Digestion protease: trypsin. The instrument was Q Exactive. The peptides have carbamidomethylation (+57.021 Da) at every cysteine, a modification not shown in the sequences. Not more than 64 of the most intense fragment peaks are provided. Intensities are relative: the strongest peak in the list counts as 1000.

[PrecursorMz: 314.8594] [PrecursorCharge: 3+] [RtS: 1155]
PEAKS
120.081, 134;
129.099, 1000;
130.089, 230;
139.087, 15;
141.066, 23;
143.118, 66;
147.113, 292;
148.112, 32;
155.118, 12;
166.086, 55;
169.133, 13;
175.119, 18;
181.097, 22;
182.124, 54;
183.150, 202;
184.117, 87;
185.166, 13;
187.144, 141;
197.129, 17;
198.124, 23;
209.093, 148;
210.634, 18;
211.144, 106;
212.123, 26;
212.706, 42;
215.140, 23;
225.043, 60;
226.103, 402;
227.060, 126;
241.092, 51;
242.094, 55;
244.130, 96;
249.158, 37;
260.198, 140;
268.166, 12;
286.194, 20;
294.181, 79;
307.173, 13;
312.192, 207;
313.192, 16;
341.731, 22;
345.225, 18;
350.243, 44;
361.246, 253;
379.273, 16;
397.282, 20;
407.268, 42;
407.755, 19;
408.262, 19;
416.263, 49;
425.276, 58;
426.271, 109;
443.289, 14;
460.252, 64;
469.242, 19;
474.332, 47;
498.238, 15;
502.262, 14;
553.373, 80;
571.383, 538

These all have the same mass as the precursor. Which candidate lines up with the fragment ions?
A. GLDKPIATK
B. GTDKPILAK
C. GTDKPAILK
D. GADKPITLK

(D)
Number of matched b and y ions: 1 for A, 1 for B, 3 for C and 9 for D.

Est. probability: 0.99
Identified fragments: 130.089 y(1)-NH3 | 147.113 y(1) | 260.198 y(2) | 286.194 y(5)²⁺ | 294.181 int(PIT-H2O) | 312.192 int(PIT) | 341.731 y(6)-NH3²⁺ | 350.243 y(6)²⁺ | 361.246 y(3) | 407.755 y(7)²⁺ | 425.276 int(PITL) | 469.242 b(5) | 474.332 y(4) | 553.373 y(5)-H2O | 571.383 y(5)